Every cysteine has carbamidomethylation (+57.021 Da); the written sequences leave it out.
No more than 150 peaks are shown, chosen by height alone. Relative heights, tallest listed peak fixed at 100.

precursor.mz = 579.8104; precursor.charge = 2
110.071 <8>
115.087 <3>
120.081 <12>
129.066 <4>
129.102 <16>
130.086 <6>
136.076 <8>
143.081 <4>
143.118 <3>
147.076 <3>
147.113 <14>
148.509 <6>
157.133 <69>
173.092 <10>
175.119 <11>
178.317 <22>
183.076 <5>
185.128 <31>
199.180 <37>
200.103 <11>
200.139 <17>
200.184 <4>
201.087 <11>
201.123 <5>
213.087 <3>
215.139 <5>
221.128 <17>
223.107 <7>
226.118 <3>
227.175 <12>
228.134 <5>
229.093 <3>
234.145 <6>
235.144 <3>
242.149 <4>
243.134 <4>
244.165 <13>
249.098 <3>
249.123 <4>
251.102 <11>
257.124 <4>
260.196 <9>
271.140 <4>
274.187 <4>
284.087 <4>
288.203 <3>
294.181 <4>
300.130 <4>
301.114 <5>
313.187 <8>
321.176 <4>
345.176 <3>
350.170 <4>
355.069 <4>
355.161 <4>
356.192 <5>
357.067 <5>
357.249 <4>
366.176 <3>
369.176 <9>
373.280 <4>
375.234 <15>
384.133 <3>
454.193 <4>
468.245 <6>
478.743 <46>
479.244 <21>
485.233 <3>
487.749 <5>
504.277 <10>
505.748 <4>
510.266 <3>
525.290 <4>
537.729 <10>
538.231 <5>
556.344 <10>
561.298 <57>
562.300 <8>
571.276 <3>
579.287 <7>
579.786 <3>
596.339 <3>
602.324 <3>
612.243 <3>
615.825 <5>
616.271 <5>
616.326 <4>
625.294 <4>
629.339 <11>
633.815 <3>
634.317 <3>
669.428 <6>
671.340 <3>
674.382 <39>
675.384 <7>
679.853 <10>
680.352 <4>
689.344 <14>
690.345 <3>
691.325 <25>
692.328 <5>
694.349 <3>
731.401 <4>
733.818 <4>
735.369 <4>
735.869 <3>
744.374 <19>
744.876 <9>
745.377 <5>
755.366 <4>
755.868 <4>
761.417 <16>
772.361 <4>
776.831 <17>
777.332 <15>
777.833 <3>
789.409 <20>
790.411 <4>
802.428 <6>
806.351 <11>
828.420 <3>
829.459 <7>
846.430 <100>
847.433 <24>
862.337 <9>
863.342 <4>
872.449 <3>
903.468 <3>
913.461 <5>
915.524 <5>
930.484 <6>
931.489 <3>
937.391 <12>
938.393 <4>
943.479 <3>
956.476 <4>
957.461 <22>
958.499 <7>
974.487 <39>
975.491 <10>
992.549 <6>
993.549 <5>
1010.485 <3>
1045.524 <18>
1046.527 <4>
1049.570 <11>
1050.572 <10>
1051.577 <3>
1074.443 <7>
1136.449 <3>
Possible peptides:
- LAQGDLGESLR | 0.99
PTMs: none
Formula: C48H83N15O18
Calculated mass: 1157.6041 Da
Bonds covered: 10 of 10
Neutral mass: 1157.606 Da
Matched peaks: 175.119 = y1; 288.203 = y2; 375.234 = y3; 504.277 = y4; 561.298 = y5; 674.382 = y6; 789.409 = y7; 846.430 = y8; 974.487 = y9; 487.749 = y9^2+; 1045.524 = y10; 185.128 = b2; 313.187 = b3; 485.233 = b5; 828.420 = y8-18; 956.476 = y9-18; 957.461 = y9-17; 478.743 = y9-18^2+; 157.133 = a2; 200.103 = internal AQ; 201.123 = internal SL; 257.124 = internal AQG; 301.114 = internal QGD; 479.244 = y9-18^2+ M+1; 562.300 = y5 M+1; 675.384 = y6 M+1; 790.411 = y7 M+1; 847.433 = y8 M+1; 975.491 = y9 M+1; 1046.527 = y10 M+1

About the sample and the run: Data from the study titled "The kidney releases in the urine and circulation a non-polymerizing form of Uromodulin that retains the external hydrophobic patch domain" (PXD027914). Recorded for this sample: organism: Homo sapiens; method: Orbitrap Fusion Lumos, trypsin digest, EThcD. Proteolysis was carried out with trypsin. Spectra were acquired by HCD fragmentation.